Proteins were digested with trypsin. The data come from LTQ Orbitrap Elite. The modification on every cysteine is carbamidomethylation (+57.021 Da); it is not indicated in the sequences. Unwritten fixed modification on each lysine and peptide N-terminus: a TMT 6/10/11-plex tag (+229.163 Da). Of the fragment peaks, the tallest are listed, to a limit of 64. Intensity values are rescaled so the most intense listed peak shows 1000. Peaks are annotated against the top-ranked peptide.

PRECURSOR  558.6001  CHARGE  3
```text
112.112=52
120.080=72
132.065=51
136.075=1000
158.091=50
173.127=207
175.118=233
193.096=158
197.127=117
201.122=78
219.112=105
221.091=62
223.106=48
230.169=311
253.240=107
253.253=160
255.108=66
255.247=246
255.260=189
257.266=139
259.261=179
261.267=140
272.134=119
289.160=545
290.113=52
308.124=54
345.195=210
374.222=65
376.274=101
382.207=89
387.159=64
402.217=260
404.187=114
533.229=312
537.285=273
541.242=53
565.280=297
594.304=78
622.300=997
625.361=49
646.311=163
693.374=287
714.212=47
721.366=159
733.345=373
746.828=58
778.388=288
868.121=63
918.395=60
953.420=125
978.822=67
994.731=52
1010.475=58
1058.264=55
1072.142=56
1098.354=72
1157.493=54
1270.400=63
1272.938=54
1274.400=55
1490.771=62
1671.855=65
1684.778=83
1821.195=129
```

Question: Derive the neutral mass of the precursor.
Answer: 1672.778 Da. Working: subtract the proton mass 1.00728 from the m/z, then multiply by 3.

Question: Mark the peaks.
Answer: {"immonium Y": 136.075, "y1-17": 158.091, "SI-28 internal": 173.127, "y1": 175.118, "GY-28 internal": 193.096, "SI internal": 201.122, "GY internal": 221.091, "whole tag": 230.169, "y2-17": 272.134, "y2": 289.160, "GYS-18 internal": 290.113, "GYS internal": 308.124, "b1": 345.195, "a2": 374.222, "y3-17": 387.159, "b2": 402.217, "y3": 404.187, "y4": 533.229, "a3": 537.285, "b3": 565.280, "a4": 594.304, "b4": 622.300, "y5": 646.311, "a5": 693.374, "b5": 721.366, "y6": 733.345, "b6": 778.388, "y8": 953.420, "b8-18": 1010.475}

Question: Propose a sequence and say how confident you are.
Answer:
1. DGYGVGYSIEDNR (confidence 0.99)